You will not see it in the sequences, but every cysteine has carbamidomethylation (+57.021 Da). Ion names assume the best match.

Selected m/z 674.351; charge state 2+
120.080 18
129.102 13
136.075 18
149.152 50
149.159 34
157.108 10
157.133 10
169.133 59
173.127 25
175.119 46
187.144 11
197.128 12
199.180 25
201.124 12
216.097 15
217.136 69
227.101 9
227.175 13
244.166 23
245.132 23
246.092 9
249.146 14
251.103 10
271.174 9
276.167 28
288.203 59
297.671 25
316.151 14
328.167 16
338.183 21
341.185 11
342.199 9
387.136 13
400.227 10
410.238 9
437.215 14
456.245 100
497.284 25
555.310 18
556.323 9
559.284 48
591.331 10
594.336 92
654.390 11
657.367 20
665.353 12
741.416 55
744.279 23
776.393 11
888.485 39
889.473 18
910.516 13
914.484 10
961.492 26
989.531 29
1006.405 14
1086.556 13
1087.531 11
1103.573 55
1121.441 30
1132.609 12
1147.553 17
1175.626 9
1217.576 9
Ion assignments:
m/z 244.166: y2
m/z 456.245: y4
m/z 555.310: y5
m/z 654.390: y6
m/z 741.416: y7
m/z 888.485: y8
m/z 1103.573: y10
m/z 245.132: b2
m/z 129.102: y1-H2O
m/z 341.185: y3-H2O
m/z 1086.556: y10-NH3
m/z 1217.576: y11-NH3
m/z 217.136: a2
m/z 665.353: precursor-H2O++
m/z 120.080: Imm-F
Best hit: IMNTFSVVPS[Formyl]PK
ID confidence: strong
Chemical formula: C61H98N14O18S
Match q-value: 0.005
Observed mass: 1346.687 Da
Stretches of unproven order: I1-M2, N3-T4, P9-S10, P11-K12

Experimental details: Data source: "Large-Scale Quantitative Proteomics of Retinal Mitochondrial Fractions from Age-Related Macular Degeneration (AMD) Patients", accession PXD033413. Sampled organism(s): Homo sapiens. Sample details: material: retinal pigment epithelium, organelle-enriched fraction; clinical group: early AMD (Minnesota Grading System stage 2). Peptides were produced with trypsin as the protease. What were the spectra measured on? Orbitrap Fusion Lumos.